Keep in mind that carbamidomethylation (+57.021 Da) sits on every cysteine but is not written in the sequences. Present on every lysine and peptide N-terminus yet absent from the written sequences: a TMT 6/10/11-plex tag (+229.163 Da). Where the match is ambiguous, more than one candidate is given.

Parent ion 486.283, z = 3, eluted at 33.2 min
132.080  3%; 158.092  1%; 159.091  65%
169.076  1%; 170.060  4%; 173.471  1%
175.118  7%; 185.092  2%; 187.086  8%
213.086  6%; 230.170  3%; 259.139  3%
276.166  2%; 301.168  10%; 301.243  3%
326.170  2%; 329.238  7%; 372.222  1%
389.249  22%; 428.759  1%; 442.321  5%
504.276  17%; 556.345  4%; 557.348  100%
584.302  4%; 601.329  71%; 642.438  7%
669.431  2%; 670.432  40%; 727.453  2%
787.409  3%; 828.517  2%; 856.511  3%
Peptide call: VIDIWPDLTR - very high
PTMs: only the fixed ones
Protein: Trehalase (CTHT_0056580, G0SCB0)
Protein positions: 132-141
Organism: Chaetomium thermophilum
Observed mass: 1455.827 Da
Assignments:
557.348  b3
601.329  y5
159.091  W immonium
670.432  b4
389.249  y3
504.276  y4
301.168  y5^2
329.238  b1
175.118  y1
642.438  a4
213.086  internal PD
442.321  b2
584.302  y5-17
230.170  tag ion
301.243  a1
787.409  y6
259.139  y2-17
856.511  b5
326.170  internal PDL
828.517  a5
185.092  internal PD-28
276.166  y2
158.092  y1-17
372.222  y3-17

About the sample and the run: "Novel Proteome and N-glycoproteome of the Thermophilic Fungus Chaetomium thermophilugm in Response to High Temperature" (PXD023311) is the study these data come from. The sample comes from Thermochaetoides thermophila. Sample conditions: strain: CGMCC 3.17990; material: mycelium; medium: CCM medium; time: 3 days growth; temperature: 30, 50 and 55 °C mixed in one TMT set; fraction: 12. Peptides were produced with trypsin as the protease. How were the spectra acquired? On Q Exactive Plus, using HCD.